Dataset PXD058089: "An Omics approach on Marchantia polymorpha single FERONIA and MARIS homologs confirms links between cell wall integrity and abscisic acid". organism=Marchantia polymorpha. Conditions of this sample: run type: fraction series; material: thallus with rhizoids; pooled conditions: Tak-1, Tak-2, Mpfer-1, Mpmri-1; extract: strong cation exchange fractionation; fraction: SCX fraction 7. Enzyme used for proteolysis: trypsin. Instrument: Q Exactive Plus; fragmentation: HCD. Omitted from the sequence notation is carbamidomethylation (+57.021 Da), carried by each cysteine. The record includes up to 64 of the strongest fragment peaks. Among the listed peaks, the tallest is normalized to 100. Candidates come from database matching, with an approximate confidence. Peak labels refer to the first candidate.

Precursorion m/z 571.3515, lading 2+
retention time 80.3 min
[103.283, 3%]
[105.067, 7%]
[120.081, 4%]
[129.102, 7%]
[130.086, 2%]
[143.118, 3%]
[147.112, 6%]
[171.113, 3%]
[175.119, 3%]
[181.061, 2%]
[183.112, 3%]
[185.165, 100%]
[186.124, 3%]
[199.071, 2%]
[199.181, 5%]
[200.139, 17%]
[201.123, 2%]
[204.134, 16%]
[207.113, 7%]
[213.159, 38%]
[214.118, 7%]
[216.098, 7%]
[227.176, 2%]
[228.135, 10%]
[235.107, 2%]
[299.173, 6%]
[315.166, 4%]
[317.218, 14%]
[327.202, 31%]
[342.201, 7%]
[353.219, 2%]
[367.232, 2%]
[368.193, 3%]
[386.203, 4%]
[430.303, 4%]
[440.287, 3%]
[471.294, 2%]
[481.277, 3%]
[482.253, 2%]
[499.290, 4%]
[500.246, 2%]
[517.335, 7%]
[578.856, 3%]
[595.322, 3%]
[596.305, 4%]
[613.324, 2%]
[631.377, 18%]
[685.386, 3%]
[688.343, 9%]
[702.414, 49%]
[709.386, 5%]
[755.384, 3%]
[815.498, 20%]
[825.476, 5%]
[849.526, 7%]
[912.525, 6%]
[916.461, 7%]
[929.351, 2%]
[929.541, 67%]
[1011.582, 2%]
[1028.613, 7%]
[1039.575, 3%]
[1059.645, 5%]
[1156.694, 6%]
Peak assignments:
| m/z | ion |
|---|---|
| 147.112 | y1 +K |
| 204.134 | y2 +G |
| 317.218 | y3 +L |
| 430.303 | y4 +L |
| 517.335 | y5 +S |
| 631.377 | y6 +N |
| 702.414 | y7 +A |
| 815.498 | y8 +L |
| 929.541 | y9 +N |
| 1028.613 | y10 +V |
| 213.159 | b2 +LV |
| 327.202 | b3 +N |
| 440.287 | b4 +L |
| 825.476 | b8 |
| 129.102 | y1-H2O |
| 130.086 | y1-NH3 |
| 186.124 | y2-H2O |
| 685.386 | y7-NH3 |
| 1011.582 | y10-NH3 |
| 185.165 | a2 |
| 143.118 | int(LG-CO) |
| 171.113 | int(LG) |
| 183.112 | int(SL-H2O) |
| 199.181 | int(LL-CO) |
| 200.139 | int(NL-CO) |
| 201.123 | int(SL) |
| 214.118 | int(VN) |
| 227.176 | int(LL) |
| 228.135 | int(NL) |
| 299.173 | int(NLA) |
| 315.166 | int(NSL) |
| 386.203 | int(LANS) |
Best match: LVNLANSLLGK, confident, 99%
Modified residues: none
Chemical formula: C51H92N14O15
Intensity explained: 78%
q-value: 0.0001
Residues the ladder does not order: none